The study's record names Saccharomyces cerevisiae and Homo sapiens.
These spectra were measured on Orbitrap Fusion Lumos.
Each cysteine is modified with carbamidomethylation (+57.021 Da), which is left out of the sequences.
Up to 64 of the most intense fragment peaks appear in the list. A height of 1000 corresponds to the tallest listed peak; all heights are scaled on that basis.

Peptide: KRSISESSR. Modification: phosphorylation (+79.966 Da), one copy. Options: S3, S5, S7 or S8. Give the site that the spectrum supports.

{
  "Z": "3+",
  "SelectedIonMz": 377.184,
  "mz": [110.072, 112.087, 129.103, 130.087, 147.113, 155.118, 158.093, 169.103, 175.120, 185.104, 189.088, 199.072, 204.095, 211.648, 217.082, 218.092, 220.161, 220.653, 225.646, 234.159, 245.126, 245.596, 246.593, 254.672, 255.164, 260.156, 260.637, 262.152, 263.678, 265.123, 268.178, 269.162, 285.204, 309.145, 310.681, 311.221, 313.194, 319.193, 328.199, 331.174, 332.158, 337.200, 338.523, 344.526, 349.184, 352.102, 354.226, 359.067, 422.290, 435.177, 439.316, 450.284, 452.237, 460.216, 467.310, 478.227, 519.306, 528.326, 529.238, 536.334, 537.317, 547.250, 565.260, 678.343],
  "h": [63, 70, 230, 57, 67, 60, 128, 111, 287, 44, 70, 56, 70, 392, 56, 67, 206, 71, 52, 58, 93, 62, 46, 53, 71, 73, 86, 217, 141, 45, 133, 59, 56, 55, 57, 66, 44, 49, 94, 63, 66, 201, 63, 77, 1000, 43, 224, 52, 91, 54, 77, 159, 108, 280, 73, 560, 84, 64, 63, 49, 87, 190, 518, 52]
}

S3 bears the modification, and the peptide is KRS(ph)ISESSR. The ions y5 at 565.260 and y6 at 678.343 fit S3 and not S5. The site that agrees with y3 at 349.184, y5 at 565.260 and y6 at 678.343 is S3 and not S7. The ions y2 at 262.152, y3 at 349.184 and y5 at 565.260 fit S3 and not S8.

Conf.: high, 99%
Peak assignments: [(112.09, "R-NH3 immonium"), (158.09, "y1-NH3"), (175.12, "y1"), (189.09, "internal SE-CO"), (199.07, "internal SE-H2O"), (217.08, "internal SE"), (218.09, "b3-NH3++"), (234.16, "b4-H3PO4++"), (245.13, "y2-NH3"), (262.15, "y2"), (268.18, "b2-NH3"), (285.20, "b2"), (331.17, "y3-H2O"), (332.16, "y3-NH3"), (344.53, "precursor-H3PO4+++"), (349.18, "y3"), (354.23, "b3-H3PO4"), (435.18, "b3-NH3"), (452.24, "y8-H3PO4++"), (460.22, "y4-H2O"), (467.31, "b4-H3PO4"), (478.23, "y4"), (547.25, "y5-H2O"), (565.26, "y5"), (678.34, "y6")]